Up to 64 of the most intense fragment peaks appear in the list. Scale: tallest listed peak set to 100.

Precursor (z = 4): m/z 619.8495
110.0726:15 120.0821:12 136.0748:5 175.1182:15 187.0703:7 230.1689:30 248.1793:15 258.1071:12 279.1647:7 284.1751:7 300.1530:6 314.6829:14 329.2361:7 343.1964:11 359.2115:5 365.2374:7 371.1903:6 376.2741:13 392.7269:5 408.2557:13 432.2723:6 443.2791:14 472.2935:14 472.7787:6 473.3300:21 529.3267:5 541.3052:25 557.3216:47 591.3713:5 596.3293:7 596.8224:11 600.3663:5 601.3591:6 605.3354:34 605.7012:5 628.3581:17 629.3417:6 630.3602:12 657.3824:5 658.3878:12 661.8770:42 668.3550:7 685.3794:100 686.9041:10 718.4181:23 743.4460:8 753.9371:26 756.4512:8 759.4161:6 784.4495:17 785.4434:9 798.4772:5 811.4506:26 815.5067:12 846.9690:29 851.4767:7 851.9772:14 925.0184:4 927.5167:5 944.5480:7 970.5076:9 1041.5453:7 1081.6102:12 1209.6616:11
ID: (tmt)-VNNAGVAN(deam)ALIQHEWRPK(tmt)
How sure: confident
Could also be: none found
Modifications: a TMT 6/10/11-plex tag on the N-terminus, deamidation on N8 and a TMT 6/10/11-plex tag on K18 | Calculated mass: 2475.3752 Da | Bonds covered: 16 of 17 | Neutral mass: 2475.369 Da | Order taken from the database: W15-R16
Assignments: 376.2741 [y1 +K(tmt)], 473.3300 [y2 +P], 815.5067 [y4 +WR], 408.2557 [y4^2], 944.5480 [y5 +E], 472.7787 [y5^2], 1081.6102 [y6 +H], 541.3052 [y6^2], 1209.6616 [y7 +Q], 605.3354 [y7^2], 661.8770 [y8^2 +I], 718.4181 [y9^2 +L], 753.9371 [y10^2 +A], 811.4506 [y11^2 +N(deam)], 846.9690 [y12^2 +A], 925.0184 [y14^2 +GV], 329.2361 [b1 +(tmt)-V], 443.2791 [b2 +N], 557.3216 [b3 +N], 628.3581 [b4 +A], 685.3794 [b5 +G], 784.4495 [b6 +V], 970.5076 [b8 +AN(deam)], 1041.5453 [b9 +A], 798.4772 [y4-NH3], 927.5167 [y5-NH3], 596.3293 [y7-H2O^2], 596.8224 [y7-NH3^2], 668.3550 [b5-NH3], 529.3267 [a3], 600.3663 [a4], 657.3824 [a5], 756.4512 [a6], 187.0703 [internal-AN(deam)], 258.1071 [internal-AN(deam)A], 300.1530 [internal-N(deam)AL], 371.1903 [internal-AN(deam)AL], 110.0726 [imm H], 230.1689 [cleaved tag], 785.4434 [b6+i]

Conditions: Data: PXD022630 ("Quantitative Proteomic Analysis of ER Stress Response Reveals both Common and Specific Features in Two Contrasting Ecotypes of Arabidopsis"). The sample comes from Arabidopsis thaliana. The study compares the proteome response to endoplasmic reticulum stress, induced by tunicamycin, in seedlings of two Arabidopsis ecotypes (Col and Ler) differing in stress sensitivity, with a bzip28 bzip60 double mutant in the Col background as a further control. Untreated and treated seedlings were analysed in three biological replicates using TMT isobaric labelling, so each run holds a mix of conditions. Conditions of this sample: material: whole seedlings. The peptides come from proteins digested with trypsin. Precursors were fragmented using HCD; instrument: Q Exactive.